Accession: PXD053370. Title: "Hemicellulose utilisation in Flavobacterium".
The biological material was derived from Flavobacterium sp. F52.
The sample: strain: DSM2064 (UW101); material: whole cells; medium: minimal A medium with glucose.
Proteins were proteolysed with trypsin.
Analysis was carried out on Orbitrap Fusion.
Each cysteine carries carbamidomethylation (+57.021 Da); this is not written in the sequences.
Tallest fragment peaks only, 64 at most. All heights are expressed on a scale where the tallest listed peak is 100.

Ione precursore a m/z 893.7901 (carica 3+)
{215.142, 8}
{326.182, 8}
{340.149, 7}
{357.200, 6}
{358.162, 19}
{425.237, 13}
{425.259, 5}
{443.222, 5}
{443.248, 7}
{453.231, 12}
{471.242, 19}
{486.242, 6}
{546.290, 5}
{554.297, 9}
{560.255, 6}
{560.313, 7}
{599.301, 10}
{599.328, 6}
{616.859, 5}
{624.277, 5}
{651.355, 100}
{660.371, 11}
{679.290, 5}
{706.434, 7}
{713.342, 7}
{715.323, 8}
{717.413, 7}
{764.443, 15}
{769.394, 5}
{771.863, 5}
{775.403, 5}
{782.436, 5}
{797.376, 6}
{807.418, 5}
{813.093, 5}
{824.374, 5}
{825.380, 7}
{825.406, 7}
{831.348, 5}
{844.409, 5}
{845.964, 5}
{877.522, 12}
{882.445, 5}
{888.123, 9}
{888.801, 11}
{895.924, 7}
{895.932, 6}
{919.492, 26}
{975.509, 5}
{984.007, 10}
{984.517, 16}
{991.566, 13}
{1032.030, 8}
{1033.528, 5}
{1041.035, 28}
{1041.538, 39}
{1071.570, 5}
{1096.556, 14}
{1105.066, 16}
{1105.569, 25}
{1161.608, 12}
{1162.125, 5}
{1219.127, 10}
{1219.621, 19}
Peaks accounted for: 425.259 y3 +HLR | 554.297 y4 +E | 651.355 y5 +P | 326.182 y5++ | 764.443 y6 +I | 877.522 y7 +L | 991.566 y8 +N | 560.313 y9++ +Q | 616.859 y10++ +I | 660.371 y11++ +S | 845.964 y14++ +EEI | 919.492 y15++ +F | 984.007 y16++ +E | 1041.035 y17++ +N | 1105.066 y18++ +Q | 1161.608 y19++ +L | 1219.127 y20++ +D | 358.162 b3 +ELD | 471.242 b4 +L | 599.301 b5 +Q | 713.342 b6 +N | 975.509 y16-NH3++ | 1032.030 y17-H2O++ | 1096.556 y18-NH3++ | 340.149 b3-H2O | 453.231 b4-H2O | 824.374 b7-H2O | 215.142 a2 | 443.248 a4 | 888.123 prec-NH3+++ | 443.222 int. SIQN | 984.517 y16++ 13C | 1041.538 y17++ 13C | 1105.569 y18++ 13C | 1219.621 y20++ 13C
Rank 1: ELDLQNEFEEISIQNLIPEHLR
Assignment confidence: 99%
Monoisotopic mass: 2678.3552 Da
Precursor mass error: -2.5 ppm
Explained intensity: 75%
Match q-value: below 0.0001
Residues the ladder does not order: E1-L2, E9-I11, H20-R22